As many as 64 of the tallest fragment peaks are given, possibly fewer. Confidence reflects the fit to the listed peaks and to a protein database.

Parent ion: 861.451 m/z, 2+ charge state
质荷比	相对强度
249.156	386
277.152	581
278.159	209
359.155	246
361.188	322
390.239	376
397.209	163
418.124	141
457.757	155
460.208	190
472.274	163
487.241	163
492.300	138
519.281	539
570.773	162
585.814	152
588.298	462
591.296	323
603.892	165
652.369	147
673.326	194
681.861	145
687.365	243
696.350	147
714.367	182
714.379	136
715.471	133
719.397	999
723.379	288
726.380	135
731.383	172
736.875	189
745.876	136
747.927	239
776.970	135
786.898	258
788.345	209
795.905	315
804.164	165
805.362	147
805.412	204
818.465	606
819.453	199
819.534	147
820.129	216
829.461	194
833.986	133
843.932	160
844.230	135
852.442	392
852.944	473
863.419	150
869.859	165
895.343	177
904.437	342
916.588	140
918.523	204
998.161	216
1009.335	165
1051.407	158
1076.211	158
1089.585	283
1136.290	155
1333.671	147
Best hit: IYIENGDVVKTEGATL (0.99)
PTMs: none | Theoretical neutral mass: 1720.8883 Da | Organism: Mus musculus | Order not shown by the fragments: I1-Y2, G6-D7, T11-T15
Matched peaks: {"249.16": "a2", "277.15": "b2", "359.16": "int. TEGA", "390.24": "b3", "519.28": "b4", "591.30": "y6", "673.33": "b6-NH3", "714.37": "y14-H2O²⁺", "719.40": "y7", "723.38": "y14²⁺", "736.88": "b14-NH3²⁺", "786.90": "b15-H2O²⁺", "788.35": "b7-NH3", "795.91": "b15²⁺", "805.36": "b7", "818.47": "y8", "852.44": "prec-H2O²⁺", "852.94": "prec-NH3²⁺", "904.44": "b8", "1089.59": "y11"}

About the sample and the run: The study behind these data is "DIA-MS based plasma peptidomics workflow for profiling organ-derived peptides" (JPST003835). This sample is of Mus musculus origin. Recorded for this sample: material: kidney; extract: endogenous peptide extract. Protease digestion: not performed. The instrument was timsTOF HT.